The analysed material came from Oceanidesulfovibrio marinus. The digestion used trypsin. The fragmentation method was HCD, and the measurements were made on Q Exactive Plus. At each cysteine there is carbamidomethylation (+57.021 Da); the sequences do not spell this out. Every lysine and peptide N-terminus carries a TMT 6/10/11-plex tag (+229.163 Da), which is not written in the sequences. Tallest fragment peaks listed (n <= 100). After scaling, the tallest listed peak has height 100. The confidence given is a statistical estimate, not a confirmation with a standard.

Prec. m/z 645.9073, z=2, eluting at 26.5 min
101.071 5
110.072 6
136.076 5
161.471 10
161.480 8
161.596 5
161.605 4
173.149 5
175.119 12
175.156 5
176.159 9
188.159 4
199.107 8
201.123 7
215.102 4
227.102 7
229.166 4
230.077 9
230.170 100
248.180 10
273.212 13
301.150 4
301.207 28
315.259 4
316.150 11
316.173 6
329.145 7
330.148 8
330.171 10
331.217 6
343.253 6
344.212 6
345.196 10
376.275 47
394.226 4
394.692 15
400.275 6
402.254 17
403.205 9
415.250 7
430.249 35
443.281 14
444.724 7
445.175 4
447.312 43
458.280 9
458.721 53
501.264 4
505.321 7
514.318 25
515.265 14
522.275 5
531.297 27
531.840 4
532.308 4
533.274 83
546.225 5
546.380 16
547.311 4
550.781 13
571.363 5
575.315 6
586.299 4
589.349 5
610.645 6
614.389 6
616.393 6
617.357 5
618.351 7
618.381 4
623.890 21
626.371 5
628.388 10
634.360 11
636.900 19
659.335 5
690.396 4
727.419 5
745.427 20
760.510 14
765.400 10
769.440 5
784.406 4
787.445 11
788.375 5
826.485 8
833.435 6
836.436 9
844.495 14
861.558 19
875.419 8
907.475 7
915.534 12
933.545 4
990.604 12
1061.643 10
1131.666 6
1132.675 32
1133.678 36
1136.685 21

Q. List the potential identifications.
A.
* AETITVAK (near certain)

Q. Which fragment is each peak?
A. y1 +K 376.28, y2 +A 447.31, y3 +V 546.38, y5 +IT 760.51, y6 +T 861.56, y7 +E 990.60, b1 +A 301.21, b2 +E 430.25, b3 +T 531.30, b5 +IT 745.43, b6 +V 844.50, b7 +A 915.53, b4-H2O 626.37, b5-H2O 727.42, b6-H2O 826.49, a1 273.21, a2 402.25, parent-H2O++ 636.90, cleaved tag 230.17
Likely also present: EYHEQLAAMEEK, 3+, precursor 646.00. Ions: y2 505.32, b2 522.28, y3 634.36, b3 659.34, y4 765.40, b4 788.38, y5 836.44, y6 907.48